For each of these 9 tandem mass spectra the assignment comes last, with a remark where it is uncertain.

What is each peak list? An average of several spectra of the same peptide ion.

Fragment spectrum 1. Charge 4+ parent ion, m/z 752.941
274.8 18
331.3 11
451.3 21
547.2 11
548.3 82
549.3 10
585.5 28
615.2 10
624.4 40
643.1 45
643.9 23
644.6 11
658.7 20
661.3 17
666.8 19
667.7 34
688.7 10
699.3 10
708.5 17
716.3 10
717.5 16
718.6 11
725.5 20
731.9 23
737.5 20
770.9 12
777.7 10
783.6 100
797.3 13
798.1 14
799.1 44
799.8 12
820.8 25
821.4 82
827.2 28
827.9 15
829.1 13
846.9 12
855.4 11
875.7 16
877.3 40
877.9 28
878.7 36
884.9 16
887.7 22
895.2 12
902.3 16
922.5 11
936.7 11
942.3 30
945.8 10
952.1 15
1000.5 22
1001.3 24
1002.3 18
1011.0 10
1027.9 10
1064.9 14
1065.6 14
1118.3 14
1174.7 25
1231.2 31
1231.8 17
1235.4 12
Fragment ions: 451.3 is y1 +K[iTRAQ8plex], 548.3 is y2 +P, 274.8 is y2^2, 661.3 is y3 +L, 331.3 is y3^2, 887.7 is y5 +LL, 731.9 is y10^2, 797.3 is y11^2 +M, 846.9 is y12^2 +V, 875.7 is y13^2 +G, 708.5 is b12^2, 1118.3 is b19^2, 1231.2 is b21^2 +LL, 1174.7 is b20^2 or a9, 549.3 is y2 13C
Peptide candidates: {"[iTRAQ8plex]-LLGDVTIAN[Deamidated]GGVMPNIHNLLLPK[iTRAQ8plex]": "confident, 99%"}
PTMs: an iTRAQ 8-plex tag on the N-terminus, deamidation on N9 and an iTRAQ 8-plex tag on K23
Formula: C122[13C]14H230N34[15N]2O37S
Calculated monoisotopic mass: 3007.7354 Da
Order not shown by the fragments: L1-G10, P14-N18

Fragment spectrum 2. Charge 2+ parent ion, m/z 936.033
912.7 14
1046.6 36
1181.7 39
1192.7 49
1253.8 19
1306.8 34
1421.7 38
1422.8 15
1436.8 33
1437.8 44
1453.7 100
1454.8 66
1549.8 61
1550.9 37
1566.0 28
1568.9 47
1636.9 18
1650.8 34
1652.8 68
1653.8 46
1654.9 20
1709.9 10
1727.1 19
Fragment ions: 1181.7 is y7, 1453.7 is y10 +NSA, 1192.7 is b8, 1306.8 is b9 +N, 1454.8 is y10 13C
Peptide candidates: {"[iTRAQ8plex]-INSANQIFNNK[iTRAQ8plex]": "probable, 90%"}
PTMs: an iTRAQ 8-plex tag on the N-terminus and an iTRAQ 8-plex tag on K11
Formula: C68[13C]14H135N23[15N]2O24
Calculated monoisotopic mass: 1870.0522 Da
Order not shown by the fragments: N2-A4, N5-F8, N10-K11

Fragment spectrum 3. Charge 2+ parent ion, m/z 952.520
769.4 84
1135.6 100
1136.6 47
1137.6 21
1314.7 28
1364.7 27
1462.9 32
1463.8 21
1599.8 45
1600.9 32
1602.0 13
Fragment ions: 1135.6 is y10, 1462.9 is y13 +VLD, 769.4 is b4, 1136.6 is y10 13C, 1463.8 is y13 13C
Peptide candidates: {"[iTRAQ8plex]-HVLDFQPGDAFVVR": "possible, 60%"}

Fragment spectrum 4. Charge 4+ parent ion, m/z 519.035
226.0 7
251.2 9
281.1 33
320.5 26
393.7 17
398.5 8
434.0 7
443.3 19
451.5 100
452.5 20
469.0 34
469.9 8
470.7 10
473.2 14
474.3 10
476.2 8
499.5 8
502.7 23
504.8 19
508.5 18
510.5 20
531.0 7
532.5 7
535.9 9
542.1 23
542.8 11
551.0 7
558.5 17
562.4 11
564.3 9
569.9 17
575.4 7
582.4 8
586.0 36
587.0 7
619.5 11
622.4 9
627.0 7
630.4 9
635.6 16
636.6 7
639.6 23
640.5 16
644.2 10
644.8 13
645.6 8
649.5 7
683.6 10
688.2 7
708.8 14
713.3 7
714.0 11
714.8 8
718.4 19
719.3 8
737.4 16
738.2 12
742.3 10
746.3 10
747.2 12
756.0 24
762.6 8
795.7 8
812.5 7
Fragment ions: 451.5 is y1 +K[iTRAQ8plex], 582.4 is y2 +M, 558.5 is y7^2, 746.3 is b10^2, 630.4 is b3-18, 586.0 is b7-18^2, 452.5 is y1 13C
Peptide candidates: {"[iTRAQ8plex]-TIEFYTEVFGMK[iTRAQ8plex]": "confident, 99%"}
PTMs: an iTRAQ 8-plex tag on the N-terminus and an iTRAQ 8-plex tag on K12
Formula: C83[13C]14H149N19[15N]2O26S
Calculated monoisotopic mass: 2072.1114 Da
Order not shown by the fragments: T1-Y5, T6-G10

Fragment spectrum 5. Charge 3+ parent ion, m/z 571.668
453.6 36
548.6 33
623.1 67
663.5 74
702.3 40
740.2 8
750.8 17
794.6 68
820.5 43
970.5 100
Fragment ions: 794.6 is y4, 820.5 is b5, 623.1 is b9-18^2
Peptide candidates: {"[iTRAQ8plex]-GEELSVIETK[iTRAQ8plex]": "possible, 60%"}

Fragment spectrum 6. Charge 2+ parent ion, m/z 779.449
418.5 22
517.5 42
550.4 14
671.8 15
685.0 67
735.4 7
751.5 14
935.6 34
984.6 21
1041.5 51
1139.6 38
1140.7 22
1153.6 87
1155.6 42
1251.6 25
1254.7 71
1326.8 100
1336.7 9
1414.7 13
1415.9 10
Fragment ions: 1041.5 is y10, 517.5 is b2 +[iTRAQ8plex]-VI, 1326.8 is b10, 984.6 is b7-17
Peptide candidates: {"[iTRAQ8plex]-VIN[Deamidated]ALANPIDGR": "possible, 45%", "[iTRAQ8plex]-VINALAN[Deamidated]PIDGR": "possible, 45%"}

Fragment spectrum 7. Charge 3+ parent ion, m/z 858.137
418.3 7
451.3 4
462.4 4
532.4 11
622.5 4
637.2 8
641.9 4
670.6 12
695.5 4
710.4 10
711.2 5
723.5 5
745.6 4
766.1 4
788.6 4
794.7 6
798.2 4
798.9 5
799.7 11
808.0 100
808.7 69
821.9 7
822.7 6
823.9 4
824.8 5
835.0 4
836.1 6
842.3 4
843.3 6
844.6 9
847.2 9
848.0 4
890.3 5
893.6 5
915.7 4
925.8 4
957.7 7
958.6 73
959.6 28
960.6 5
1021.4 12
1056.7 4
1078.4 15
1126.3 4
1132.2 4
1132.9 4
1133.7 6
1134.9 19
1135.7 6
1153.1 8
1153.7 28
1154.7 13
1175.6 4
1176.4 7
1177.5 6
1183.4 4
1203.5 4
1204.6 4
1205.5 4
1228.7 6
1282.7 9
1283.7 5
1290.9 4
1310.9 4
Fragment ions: 451.3 is y1 +K[iTRAQ8plex], 622.5 is y3 +GN, 723.5 is y4 +T, 893.6 is y6 +VA, 1056.7 is y7 +Y, 1153.7 is y8 +P, 1290.9 is y9 +H, 695.5 is y10^2 +V, 808.0 is y12^2 +PQ, 1021.4 is y16^2, 1078.4 is y17^2 +N, 418.3 is b1 +[iTRAQ8plex]-I, 532.4 is b2 +N, 958.6 is b6, 1282.7 is b9 +PQV, 641.9 is b9^2, 710.4 is b10^2 +H, 959.6 is b6 13C, 1154.7 is y8 13C, 1283.7 is b9 13C
Peptide candidates: {"[iTRAQ8plex]-INPDVDPQVHPYVATGNK[iTRAQ8plex]": "confident, 99%"}
PTMs: an iTRAQ 8-plex tag on the N-terminus and an iTRAQ 8-plex tag on K18
Formula: C101[13C]14H182N30[15N]2O34
Calculated monoisotopic mass: 2571.3907 Da
Order not shown by the fragments: P3-D6, P7-Q8, V13-A14, G16-N17

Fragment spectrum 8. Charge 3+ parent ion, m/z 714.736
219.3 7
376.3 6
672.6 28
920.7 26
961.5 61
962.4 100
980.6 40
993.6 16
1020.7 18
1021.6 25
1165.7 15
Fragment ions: 993.6 is b6, 961.5 is y6-18, 962.4 is y6-17, 672.6 is b10-18^2
Peptide candidates: {"[iTRAQ8plex]-ISM[Oxidation]PIMVAPTAMQK[iTRAQ8plex]": "unlikely, 25%", "[iTRAQ8plex]-ISMPIM[Oxidation]VAPTAMQK[iTRAQ8plex]": "unlikely, 20%", "[iTRAQ8plex]-ISMPIMVAPTAM[Oxidation]QK[iTRAQ8plex]": "unlikely, 10%"}

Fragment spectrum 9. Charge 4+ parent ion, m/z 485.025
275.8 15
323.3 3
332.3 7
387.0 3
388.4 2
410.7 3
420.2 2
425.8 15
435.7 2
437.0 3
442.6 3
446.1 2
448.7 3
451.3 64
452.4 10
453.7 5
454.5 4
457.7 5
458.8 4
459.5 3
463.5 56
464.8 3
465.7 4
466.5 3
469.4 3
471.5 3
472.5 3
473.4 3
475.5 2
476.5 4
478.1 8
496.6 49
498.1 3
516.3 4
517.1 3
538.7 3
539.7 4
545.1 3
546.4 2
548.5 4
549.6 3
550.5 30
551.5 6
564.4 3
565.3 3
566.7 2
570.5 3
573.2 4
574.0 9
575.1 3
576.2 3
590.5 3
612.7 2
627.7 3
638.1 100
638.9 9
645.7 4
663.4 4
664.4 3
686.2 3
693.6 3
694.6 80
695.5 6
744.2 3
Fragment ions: 451.3 is y1 +K[iTRAQ8plex], 420.2 is b1 +[iTRAQ8plex]-N[Deamidated], 574.0 is b9^2, 638.1 is y9^2 or b10^2, 452.4 is y1 13C
Peptide candidates: {"[iTRAQ8plex]-N[Deamidated]VGSVVAVDQDPK[iTRAQ8plex]": "likely, 80%", "[iTRAQ8plex]-SREEGEPGQIVK[iTRAQ8plex]": "unlikely, 10%"}

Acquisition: The sample analysed here came from Arabidopsis thaliana. Fragmented by CID. Fragment masses are of low resolution, good to about 0.5 m/z.